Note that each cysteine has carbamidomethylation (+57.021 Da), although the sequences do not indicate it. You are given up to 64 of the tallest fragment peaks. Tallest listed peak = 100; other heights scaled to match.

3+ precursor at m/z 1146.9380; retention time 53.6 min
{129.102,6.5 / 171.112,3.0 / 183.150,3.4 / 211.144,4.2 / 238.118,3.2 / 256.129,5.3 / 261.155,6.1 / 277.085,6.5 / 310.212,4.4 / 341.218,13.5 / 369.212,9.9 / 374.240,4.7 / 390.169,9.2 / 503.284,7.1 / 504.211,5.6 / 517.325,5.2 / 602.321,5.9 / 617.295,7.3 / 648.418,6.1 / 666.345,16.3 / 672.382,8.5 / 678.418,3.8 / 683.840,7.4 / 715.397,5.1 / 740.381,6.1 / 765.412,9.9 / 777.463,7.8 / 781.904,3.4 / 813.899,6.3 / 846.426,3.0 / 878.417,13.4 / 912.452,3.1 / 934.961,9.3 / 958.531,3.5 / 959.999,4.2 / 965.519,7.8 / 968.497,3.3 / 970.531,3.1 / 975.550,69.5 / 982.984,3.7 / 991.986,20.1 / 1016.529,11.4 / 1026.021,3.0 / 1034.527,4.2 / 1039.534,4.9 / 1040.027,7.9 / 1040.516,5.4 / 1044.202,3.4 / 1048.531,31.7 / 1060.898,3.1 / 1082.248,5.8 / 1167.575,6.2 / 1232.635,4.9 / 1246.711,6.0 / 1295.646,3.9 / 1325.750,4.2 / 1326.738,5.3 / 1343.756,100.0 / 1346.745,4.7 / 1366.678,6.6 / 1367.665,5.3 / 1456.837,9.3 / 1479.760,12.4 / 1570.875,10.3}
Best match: GIVKHLEGMSDQAIM(ox)ELNLPTGIPIVYELNK (confidence 0.99)
Modified residues: oxidation on M15; Calculated mass: 3437.7938 Da; Precursor error: -0.5 ppm; Intensity explained: 87%; From protein: Phosphoglycerate mutase 2 (PGAM2, P15259); Position in protein: 192-222; Residues the ladder does not order: G1-I2, V3-L6, G8-M9, S10-D11, T21-I23, P24-I25, N30-K31
Matched peaks:
{129.102,6.5 "y1-H2O+" / 171.112,3.0 "b2+" / 183.150,3.4 "LP-CO internal" / 211.144,4.2 "LP internal" / 238.118,3.2 "PTG-H2O internal" / 256.129,5.3 "PTG internal" / 261.155,6.1 "y2+" / 277.085,6.5 "M(ox)E internal" / 310.212,4.4 "PIV internal" / 341.218,13.5 "LNL internal" / 369.212,9.9 "LPTG internal" / 374.240,4.7 "y3+" / 390.169,9.2 "IM(ox)E internal" / 503.284,7.1 "y4+" / 504.211,5.6 "M(ox)ELN internal" / 517.325,5.2 "b5-H2O+" / 602.321,5.9 "PIVYE internal" / 617.295,7.3 "?" / 648.418,6.1 "b6+" / 666.345,16.3 "y5+" / 672.382,8.5 "y12++" / 678.418,3.8 "?" / 683.840,7.4 "b13++" / 715.397,5.1 "PIVYEL internal" / 740.381,6.1 "b14++" / 765.412,9.9 "y6+" / 777.463,7.8 "b7+" / 781.904,3.4 "?" / 813.899,6.3 "b15++" / 846.426,3.0 "?" / 878.417,13.4 "b16++" / 912.452,3.1 "?" / 934.961,9.3 "b17++" / 958.531,3.5 "y8-NH3+" / 959.999,4.2 "?" / 965.519,7.8 "b9+" / 968.497,3.3 "?" / 970.531,3.1 "?" / 975.550,69.5 "y8+" / 982.984,3.7 "b18-H2O++" / 991.986,20.1 "b18++" / 1016.529,11.4 "?" / 1026.021,3.0 "?" / 1034.527,4.2 "?" / 1039.534,4.9 "b19-H2O++" / 1040.027,7.9 "b19-NH3++" / 1040.516,5.4 "?" / 1044.202,3.4 "?" / 1048.531,31.7 "b19++" / 1060.898,3.1 "?" / 1082.248,5.8 "?" / 1167.575,6.2 "b11+" / 1232.635,4.9 "b23++" / 1246.711,6.0 "y11+" / 1295.646,3.9 "b12+" / 1325.750,4.2 "y12-H2O+" / 1326.738,5.3 "y12-NH3+" / 1343.756,100.0 "y12+" / 1346.745,4.7 "?" / 1366.678,6.6 "b13+" / 1367.665,5.3 "?" / 1456.837,9.3 "y13+" / 1479.760,12.4 "b14+" / 1570.875,10.3 "y14+"}

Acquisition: Material from Homo sapiens was analysed. The protease here was trypsin. Fragmentation: HCD.